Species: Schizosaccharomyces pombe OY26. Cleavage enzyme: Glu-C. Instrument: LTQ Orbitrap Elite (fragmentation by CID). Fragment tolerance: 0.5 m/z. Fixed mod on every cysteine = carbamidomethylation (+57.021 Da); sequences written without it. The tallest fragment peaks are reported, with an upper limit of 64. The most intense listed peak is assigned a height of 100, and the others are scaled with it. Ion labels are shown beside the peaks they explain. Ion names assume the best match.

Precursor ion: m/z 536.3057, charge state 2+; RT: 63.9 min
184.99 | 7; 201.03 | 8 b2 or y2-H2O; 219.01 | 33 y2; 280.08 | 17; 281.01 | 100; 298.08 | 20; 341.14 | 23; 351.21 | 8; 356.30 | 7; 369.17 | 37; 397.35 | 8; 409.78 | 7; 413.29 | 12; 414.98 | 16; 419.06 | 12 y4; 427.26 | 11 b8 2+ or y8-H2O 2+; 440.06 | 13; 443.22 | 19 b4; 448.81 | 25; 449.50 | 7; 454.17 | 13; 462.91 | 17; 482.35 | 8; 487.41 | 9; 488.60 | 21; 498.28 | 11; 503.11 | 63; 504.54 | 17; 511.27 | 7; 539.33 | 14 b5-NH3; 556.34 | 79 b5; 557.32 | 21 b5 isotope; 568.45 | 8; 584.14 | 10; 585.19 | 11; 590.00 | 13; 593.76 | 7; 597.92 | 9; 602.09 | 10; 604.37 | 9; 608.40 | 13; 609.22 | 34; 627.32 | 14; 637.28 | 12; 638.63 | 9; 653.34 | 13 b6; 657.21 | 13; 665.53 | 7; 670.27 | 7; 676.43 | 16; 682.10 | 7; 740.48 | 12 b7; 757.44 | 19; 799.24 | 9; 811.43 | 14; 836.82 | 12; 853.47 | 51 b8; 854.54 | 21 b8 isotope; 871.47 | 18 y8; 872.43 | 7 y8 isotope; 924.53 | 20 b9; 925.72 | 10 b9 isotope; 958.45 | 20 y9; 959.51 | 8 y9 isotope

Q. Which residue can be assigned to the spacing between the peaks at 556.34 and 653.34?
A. The observed gap, 97.00, agrees with the residue mass of proline (P), 97.05.

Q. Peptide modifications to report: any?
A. Modifications to report: none.

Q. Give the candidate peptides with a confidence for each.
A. ISKNLPSIAE (prob. 99%)

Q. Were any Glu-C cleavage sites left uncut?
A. None.